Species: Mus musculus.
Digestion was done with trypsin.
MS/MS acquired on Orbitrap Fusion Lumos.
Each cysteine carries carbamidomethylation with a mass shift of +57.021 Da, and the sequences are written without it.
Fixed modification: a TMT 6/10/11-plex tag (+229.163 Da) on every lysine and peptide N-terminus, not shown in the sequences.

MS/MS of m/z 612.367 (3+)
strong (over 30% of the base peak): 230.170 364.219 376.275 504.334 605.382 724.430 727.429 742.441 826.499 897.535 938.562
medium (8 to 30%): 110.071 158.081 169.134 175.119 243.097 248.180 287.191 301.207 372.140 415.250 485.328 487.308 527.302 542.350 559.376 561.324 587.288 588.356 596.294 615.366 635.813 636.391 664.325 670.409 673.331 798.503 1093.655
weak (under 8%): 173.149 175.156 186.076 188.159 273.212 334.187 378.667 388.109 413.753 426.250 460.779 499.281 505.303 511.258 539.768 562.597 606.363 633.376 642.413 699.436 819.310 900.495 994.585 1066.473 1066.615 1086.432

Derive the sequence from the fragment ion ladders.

The neutral mass calculated from the precursor m/z 612.367 and charge 3+ is 1834.079 Da.

With water plus a proton (19.018) as the starting point, the y ladder from the C-terminus reads:
y1 376.275: +357.257 = K(+229.16)
y2 504.334: +128.059 = Q
y3 605.382: +101.048 = T
y4 742.441: +137.059 = H
y6 938.562: +196.121 = possibly P + V
Spacing between the final y ion and MH+: 896.52 = an unread stretch

For the b series, read from the N-terminus and start from a proton (1.007):
b1 301.207: +300.200 = A with the terminal +229.16
b3 485.328: +184.121 = possibly A + L/I
b4 542.350: +57.022 = G
b5 670.409: +128.059 = Q
b6 727.429: +57.020 = G
b7 826.499: +99.070 = V
b8 897.535: +71.036 = A
b9 994.585: +97.050 = P
b10 1093.655: +99.070 = V

So far the sequence reads A[gap 184.121]GQGVAPVHTQK, with masses in place of the unread parts.

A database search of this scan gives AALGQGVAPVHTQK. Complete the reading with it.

- AL: calculated 184.121, observed 184.121
Peptide mass: 1834.083 Da (calculated).

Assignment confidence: secure, 99%
Peak identities: imm. H 110.071, cleaved tag 230.170, a1 273.212, b1 301.207, PVH internal 334.187, y1 376.275, y6-18^2+ 460.779, b3 485.328, y2-17 487.308, y2 504.334, y7^2+ 505.303, b4 542.350, y3-17 588.356, y3 605.382, precursor-18^3+ 606.363, a5 642.413, b5 670.409, a6 699.436, y4-18 724.430, b6 727.429, y4 742.441, a7 798.503, b7 826.499, b8 897.535, y6 938.562, b9 994.585, b10 1093.655